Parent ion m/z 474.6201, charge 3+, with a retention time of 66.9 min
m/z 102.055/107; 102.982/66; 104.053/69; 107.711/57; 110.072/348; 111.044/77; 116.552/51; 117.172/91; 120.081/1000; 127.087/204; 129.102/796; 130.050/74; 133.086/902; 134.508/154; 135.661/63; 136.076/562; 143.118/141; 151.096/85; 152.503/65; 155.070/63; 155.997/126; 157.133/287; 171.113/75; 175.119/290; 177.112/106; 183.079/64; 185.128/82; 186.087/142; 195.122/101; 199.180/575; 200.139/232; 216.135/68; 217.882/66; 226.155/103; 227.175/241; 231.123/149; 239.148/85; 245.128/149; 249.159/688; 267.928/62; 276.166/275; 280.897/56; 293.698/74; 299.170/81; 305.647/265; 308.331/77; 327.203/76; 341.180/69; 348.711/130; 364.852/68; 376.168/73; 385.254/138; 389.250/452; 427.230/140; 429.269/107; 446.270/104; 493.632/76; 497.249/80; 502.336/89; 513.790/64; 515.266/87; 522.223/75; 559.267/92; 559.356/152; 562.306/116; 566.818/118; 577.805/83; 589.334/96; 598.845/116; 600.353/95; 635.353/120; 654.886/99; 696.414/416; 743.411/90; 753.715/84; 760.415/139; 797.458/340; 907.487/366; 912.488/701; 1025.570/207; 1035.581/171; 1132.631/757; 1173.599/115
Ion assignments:
ion	m/z
y(1) +R	175.119
y(2) +T	276.166
y(3) +K[Acetyl]	446.270
y(4) +L	559.356
y(5) +H	696.414
y(5)++	348.711
y(6) +T	797.458
y(7) +D	912.488
y(8) +L	1025.570
y(11)++ +LGL	654.886
b(2) +IL	227.175
y(10)-H2O++	589.334
a(2)	199.180
immonium H	110.072
immonium K(ac)	143.118
Putative peptide: ILGLLDTHLK[Acetyl]TR
Posterior probability: 99%
Mods: acetylation on K10
Molecular formula: C64H112N18O18
Calculated mass: 1420.8402 Da
Precursor mass error: -1.2 ppm
Bonds covered: 10 of 11
Source protein: Elongation factor 1-gamma (Eef1g, Q9D8N0)
Residues: 138-149
Order not fixed by the main ion series: G3-L4

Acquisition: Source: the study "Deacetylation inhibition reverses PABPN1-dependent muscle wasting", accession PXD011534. organism=Mus musculus. Sample conditions: genotype: PABPN1 knockdown (shRNA); extract: acetyl-lysine peptide enrichment. Peptides were generated by digestion with trypsin. Which instrument? Q Exactive.